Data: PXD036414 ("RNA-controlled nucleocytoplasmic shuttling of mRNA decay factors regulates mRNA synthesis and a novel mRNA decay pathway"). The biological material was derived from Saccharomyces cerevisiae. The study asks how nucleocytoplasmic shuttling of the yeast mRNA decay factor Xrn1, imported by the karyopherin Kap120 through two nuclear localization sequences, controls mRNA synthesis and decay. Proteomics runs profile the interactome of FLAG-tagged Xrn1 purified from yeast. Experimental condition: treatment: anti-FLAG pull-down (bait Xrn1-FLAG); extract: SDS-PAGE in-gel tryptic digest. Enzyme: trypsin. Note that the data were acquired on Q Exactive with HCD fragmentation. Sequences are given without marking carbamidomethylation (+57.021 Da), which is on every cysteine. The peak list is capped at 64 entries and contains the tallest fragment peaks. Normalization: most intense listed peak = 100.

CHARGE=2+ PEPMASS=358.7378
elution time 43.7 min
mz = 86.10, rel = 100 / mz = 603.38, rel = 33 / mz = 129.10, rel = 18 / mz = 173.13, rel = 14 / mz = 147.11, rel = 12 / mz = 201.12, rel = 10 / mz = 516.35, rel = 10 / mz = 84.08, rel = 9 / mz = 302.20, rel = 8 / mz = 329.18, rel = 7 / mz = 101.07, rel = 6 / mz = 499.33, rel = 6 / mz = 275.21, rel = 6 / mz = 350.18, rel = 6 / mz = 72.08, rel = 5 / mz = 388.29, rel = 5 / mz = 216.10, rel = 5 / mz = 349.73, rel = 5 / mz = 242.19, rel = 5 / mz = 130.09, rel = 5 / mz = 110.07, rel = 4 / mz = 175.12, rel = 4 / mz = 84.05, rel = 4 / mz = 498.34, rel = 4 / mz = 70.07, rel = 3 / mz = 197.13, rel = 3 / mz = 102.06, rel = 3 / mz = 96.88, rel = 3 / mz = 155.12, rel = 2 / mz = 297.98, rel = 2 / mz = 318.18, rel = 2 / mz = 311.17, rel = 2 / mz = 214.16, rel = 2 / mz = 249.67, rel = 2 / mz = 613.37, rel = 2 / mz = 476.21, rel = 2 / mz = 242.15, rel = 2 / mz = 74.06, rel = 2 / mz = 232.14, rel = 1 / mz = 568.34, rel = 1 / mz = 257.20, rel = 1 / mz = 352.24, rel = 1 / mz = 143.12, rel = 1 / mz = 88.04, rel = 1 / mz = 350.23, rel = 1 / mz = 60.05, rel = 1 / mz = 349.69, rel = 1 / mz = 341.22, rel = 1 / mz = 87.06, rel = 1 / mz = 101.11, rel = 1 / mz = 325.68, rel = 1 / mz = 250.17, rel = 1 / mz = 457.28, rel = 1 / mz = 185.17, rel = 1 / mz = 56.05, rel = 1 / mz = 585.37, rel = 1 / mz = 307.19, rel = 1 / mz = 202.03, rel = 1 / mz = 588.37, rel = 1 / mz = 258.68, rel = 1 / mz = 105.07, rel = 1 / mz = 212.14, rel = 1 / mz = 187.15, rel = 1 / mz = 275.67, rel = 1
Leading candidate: SLGAKLK [65%]; LSGAKLK [10%]; another sequence or form [25%]
Peak annotations for the first candidate:
mz = 86.10, rel = 100, assignment = imm L/I / mz = 603.38, rel = 33, assignment = unknown / mz = 129.10, rel = 18, assignment = y1-H2O+ / mz = 173.13, rel = 14, assignment = a2+ / mz = 147.11, rel = 12, assignment = y1+ / mz = 201.12, rel = 10, assignment = b2+ / mz = 516.35, rel = 10, assignment = y5+ / mz = 84.08, rel = 9, assignment = imm K-NH3 / mz = 302.20, rel = 8, assignment = unknown / mz = 329.18, rel = 7, assignment = b4+ / mz = 101.07, rel = 6, assignment = unknown / mz = 499.33, rel = 6, assignment = y5-NH3+ / mz = 275.21, rel = 6, assignment = unknown / mz = 350.18, rel = 6, assignment = unknown / mz = 72.08, rel = 5, assignment = unknown / mz = 388.29, rel = 5, assignment = y3+ / mz = 216.10, rel = 5, assignment = unknown / mz = 349.73, rel = 5, assignment = precursor-H2O++ / mz = 242.19, rel = 5, assignment = y2-H2O+ / mz = 130.09, rel = 5, assignment = y1-NH3+ / mz = 110.07, rel = 4, assignment = unknown / mz = 175.12, rel = 4, assignment = unknown / mz = 84.05, rel = 4, assignment = unknown / mz = 498.34, rel = 4, assignment = unknown / mz = 70.07, rel = 3, assignment = unknown / mz = 197.13, rel = 3, assignment = unknown / mz = 102.06, rel = 3, assignment = unknown / mz = 96.88, rel = 3, assignment = unknown / mz = 155.12, rel = 2, assignment = unknown / mz = 297.98, rel = 2, assignment = unknown / mz = 318.18, rel = 2, assignment = unknown / mz = 311.17, rel = 2, assignment = b4-H2O+ / mz = 214.16, rel = 2, assignment = unknown / mz = 249.67, rel = 2, assignment = unknown / mz = 613.37, rel = 2, assignment = unknown / mz = 476.21, rel = 2, assignment = unknown / mz = 242.15, rel = 2, assignment = int. LGA / mz = 74.06, rel = 2, assignment = unknown / mz = 232.14, rel = 1, assignment = unknown / mz = 568.34, rel = 1, assignment = unknown / mz = 257.20, rel = 1, assignment = unknown / mz = 352.24, rel = 1, assignment = unknown / mz = 143.12, rel = 1, assignment = unknown / mz = 88.04, rel = 1, assignment = unknown / mz = 350.23, rel = 1, assignment = precursor-NH3++ / mz = 60.05, rel = 1, assignment = a1+ / mz = 349.69, rel = 1, assignment = unknown / mz = 341.22, rel = 1, assignment = unknown / mz = 87.06, rel = 1, assignment = unknown / mz = 101.11, rel = 1, assignment = imm K / mz = 325.68, rel = 1, assignment = unknown / mz = 250.17, rel = 1, assignment = y5-NH3++ / mz = 457.28, rel = 1, assignment = b5+ / mz = 185.17, rel = 1, assignment = unknown / mz = 56.05, rel = 1, assignment = unknown / mz = 585.37, rel = 1, assignment = unknown / mz = 307.19, rel = 1, assignment = unknown / mz = 202.03, rel = 1, assignment = unknown / mz = 588.37, rel = 1, assignment = unknown / mz = 258.68, rel = 1, assignment = y5++ / mz = 105.07, rel = 1, assignment = unknown / mz = 212.14, rel = 1, assignment = unknown / mz = 187.15, rel = 1, assignment = unknown / mz = 275.67, rel = 1, assignment = unknown